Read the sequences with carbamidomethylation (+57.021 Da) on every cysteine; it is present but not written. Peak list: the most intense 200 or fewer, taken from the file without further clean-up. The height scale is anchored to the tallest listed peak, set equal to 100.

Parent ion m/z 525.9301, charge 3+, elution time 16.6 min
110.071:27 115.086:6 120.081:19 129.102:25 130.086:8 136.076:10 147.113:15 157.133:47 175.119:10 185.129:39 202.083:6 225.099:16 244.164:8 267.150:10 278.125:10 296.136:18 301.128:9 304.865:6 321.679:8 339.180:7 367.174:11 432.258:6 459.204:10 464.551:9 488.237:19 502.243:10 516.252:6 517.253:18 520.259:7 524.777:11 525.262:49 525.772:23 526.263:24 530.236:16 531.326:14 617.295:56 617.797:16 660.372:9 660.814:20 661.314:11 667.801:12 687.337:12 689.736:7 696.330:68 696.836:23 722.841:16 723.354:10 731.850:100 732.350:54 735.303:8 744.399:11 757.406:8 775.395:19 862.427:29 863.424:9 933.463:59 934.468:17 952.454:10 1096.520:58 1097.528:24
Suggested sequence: LAASHYASDEVREK 0.99
PTMs: none
Elemental formula: C67H106N20O24
Bonds covered: 12 of 13
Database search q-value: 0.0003
Protein match: Spectrin alpha chain, non-erythrocytic 1 (Sptan1, P16546)
Location: 428-441
Organism: Mus musculus
Termini: one end was not made by the enzyme
Peak identities: immonium H = 110.071; y(1)-H2O = 129.102; y(1)-NH3 = 130.086; immonium Y = 136.076; y(1) = 147.113; a(2) = 157.133; b(2) = 185.129; SH internal = 225.099; ASH-H2O internal = 278.125; ASH internal = 296.136; HY internal = 301.128; y(5)-H2O²⁺ = 321.679; AASH internal = 367.174; y(3) = 432.258; y(13)³⁺ = 488.237; precursor-NH3³⁺ = 520.259; y(4) = 531.326; y(10)²⁺ = 617.295; y(10)²⁺ isotope = 617.797; y(5) = 660.372; y(11)²⁺ = 660.814; y(11)²⁺ isotope = 661.314; y(12)²⁺ = 696.330; y(12)²⁺ isotope = 696.836; y(13)-H2O²⁺ = 722.841; y(13)²⁺ = 731.850; y(13)²⁺ isotope = 732.350; y(6) = 775.395; y(7) = 862.427; y(7) isotope = 863.424; y(8) = 933.463; y(8) isotope = 934.468; y(9) = 1096.520; y(9) isotope = 1097.528

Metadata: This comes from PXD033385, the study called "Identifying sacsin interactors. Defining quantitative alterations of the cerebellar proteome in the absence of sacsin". Organisms in this study: Homo sapiens and Mus musculus. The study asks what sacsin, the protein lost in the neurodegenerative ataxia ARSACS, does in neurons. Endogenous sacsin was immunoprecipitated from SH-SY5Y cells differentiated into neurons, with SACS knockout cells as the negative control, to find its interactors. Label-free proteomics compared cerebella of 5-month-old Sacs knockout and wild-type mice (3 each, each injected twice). Recorded for this sample: strain: C57BL/6; material: cerebellum; genotype: Sacs knockout; extract: whole tissue lysate (8 M urea); method: Orbitrap Exploris 480. For digestion, trypsin was used. Which fragmentation method? HCD.